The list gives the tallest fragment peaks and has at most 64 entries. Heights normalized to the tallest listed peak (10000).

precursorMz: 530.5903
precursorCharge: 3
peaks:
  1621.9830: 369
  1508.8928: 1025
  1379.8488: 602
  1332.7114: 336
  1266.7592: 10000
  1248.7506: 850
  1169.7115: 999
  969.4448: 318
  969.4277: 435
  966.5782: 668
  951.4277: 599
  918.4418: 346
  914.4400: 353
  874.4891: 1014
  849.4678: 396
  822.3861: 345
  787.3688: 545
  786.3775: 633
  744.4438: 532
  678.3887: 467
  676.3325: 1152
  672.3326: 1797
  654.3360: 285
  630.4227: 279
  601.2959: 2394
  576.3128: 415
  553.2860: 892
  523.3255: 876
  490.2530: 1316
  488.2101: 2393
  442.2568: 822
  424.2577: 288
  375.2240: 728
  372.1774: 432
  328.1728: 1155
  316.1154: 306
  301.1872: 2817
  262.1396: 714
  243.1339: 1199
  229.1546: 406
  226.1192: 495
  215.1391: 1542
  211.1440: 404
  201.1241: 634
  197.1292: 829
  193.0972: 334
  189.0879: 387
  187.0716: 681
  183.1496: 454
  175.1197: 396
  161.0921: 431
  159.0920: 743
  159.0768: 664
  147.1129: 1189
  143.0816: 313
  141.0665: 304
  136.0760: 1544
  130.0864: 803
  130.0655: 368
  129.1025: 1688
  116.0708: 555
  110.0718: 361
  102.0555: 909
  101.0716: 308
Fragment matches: 601.2959 [b5], 488.2101 [b4], 672.3326 [b6], 129.1025 [y1-H2O], 490.2530 [y4], 147.1129 [y1], 676.3325 [y5], 102.0555 [imm E], 130.0864 [y1-NH3], 159.0920 [imm W], 375.2240 [y3], 262.1396 [y2], 786.3775 [b7], 787.3688 [y6-NH3], 914.4400 [b8], 918.4418 [y7], 101.0716 [imm Q]
Best hit: DRSEIANQWN(+0.98)LDK
Assignment confidence: 0.99
Alternatives: nothing close
Molecular formula: C67H104N20O25 | Theoretical neutral mass: 1588.7481 Da | Precursor mass error: +0.6 ppm | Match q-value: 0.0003 | From protein: Glycerol kinase (glpK, P18157) | Protein's organism: Bacillus subtilis

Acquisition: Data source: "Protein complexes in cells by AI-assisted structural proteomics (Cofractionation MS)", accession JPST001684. Species of origin: Bacillus subtilis subsp. subtilis str. 168. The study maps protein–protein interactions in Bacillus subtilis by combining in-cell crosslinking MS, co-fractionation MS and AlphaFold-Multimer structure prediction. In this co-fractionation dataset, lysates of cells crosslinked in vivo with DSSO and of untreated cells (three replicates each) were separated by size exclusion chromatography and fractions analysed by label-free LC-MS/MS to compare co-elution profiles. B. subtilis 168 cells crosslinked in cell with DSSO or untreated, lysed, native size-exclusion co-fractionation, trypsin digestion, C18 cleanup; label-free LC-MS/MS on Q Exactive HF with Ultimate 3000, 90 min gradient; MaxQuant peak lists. Cleaved with trypsin.